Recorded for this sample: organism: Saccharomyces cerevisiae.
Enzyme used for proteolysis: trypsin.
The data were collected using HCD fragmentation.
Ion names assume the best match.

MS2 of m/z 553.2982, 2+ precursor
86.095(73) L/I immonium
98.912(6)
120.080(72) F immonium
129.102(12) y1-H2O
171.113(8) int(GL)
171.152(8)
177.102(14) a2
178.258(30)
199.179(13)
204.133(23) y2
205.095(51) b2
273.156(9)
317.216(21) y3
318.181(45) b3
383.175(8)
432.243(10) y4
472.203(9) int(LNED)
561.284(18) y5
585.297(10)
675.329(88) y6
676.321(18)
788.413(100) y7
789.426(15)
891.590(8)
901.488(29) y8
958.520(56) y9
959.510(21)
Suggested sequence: FGLLNEDLGK (prob. 0.99)
Elemental formula: C50H80N12O16
Calculated monoisotopic mass: 1104.5815 Da
Mass error: +0.3 ppm
Share of listed intensity explained: 81%
Bonds covered: 8 of 9
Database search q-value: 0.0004
Observed mass: 1104.582 Da
Specificity: one end was not made by the enzyme
Order taken from the database: G9-K10